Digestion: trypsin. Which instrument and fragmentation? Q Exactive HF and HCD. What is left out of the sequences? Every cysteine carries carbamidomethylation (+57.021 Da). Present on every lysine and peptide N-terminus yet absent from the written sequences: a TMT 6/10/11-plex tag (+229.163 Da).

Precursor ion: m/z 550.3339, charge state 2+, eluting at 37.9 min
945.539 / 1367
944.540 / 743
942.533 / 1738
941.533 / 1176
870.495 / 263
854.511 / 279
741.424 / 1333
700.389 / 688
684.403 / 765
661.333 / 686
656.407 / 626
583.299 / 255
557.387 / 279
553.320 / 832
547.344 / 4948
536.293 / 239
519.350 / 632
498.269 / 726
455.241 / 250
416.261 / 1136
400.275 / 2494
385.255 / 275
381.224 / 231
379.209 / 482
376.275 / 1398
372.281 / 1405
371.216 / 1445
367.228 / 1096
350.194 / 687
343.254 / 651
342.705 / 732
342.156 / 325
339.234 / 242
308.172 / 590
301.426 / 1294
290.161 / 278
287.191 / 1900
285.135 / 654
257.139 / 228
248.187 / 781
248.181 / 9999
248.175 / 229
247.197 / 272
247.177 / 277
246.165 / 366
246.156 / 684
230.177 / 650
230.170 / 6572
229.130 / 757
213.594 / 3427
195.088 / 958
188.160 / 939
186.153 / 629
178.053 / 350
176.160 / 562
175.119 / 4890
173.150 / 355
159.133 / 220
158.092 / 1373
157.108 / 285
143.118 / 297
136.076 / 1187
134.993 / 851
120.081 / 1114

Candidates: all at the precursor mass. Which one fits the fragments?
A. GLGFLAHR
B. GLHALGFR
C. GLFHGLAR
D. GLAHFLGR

C

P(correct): 99%
Labelled peaks: 175.119 = y1 | 246.156 = y2 | 416.261 = y4 | 553.320 = y5 | 700.389 = y6 | 287.191 = b1 | 400.275 = b2 | 547.344 = b3 | 684.403 = b4 | 342.705 = b4++ | 741.424 = b5 | 371.216 = b5++ | 854.511 = b6 | 157.108 = y1-H2O | 158.092 = y1-NH3 | 229.130 = y2-NH3 | 536.293 = y5-NH3 | 372.281 = a2 | 519.350 = a3 | 656.407 = a4 | 308.172 = internal-HGL | 342.156 = internal-FHG | 379.209 = internal-HGLA | 455.241 = internal-LFHG | 120.081 = immonium F | 230.170 = intact tag